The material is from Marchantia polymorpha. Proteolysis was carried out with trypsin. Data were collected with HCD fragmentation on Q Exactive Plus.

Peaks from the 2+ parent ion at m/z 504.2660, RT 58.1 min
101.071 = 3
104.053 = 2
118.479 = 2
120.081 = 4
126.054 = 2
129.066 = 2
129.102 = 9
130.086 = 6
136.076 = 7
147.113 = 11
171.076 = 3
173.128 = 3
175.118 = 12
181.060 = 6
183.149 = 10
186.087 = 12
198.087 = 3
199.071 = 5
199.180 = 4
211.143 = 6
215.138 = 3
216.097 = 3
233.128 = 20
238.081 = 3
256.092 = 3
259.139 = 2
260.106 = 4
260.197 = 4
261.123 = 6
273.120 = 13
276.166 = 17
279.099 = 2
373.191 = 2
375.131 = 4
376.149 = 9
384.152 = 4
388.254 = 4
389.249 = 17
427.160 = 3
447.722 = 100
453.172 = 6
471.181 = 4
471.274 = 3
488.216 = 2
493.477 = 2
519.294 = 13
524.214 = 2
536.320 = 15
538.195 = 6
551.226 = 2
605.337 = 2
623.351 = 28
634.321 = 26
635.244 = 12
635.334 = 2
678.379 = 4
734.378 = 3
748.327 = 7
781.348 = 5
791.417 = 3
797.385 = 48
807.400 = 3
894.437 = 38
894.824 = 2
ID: IPYDMQIK
Assignment confidence: confident
Modifications: none
Bond coverage: 7 of 7
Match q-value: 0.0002
Protein: Cytochrome f (petA, P06246)
Taxon: Marchantia polymorpha
Neutral mass: 1006.517 Da
Fragment assignments: 147.113: y1, 260.197: y2, 388.254: y3, 519.294: y4, 634.321: y5, 797.385: y6, 894.437: y7, 447.722: y7^2, 211.143: b2, 748.327: b6, 129.102: y1-H2O, 130.086: y1-NH3, 183.149: a2, 233.128: internal-PY-CO, 260.106: internal-MQ, 261.123: internal-PY, 279.099: internal-YD, 373.191: internal-MQI, 375.131: internal-DMQ, 376.149: internal-PYD, 488.216: internal-DMQI, 538.195: internal-YDMQ, 635.244: internal-PYDMQ, 101.071: immonium Q, 104.053: immonium M, 136.076: immonium Y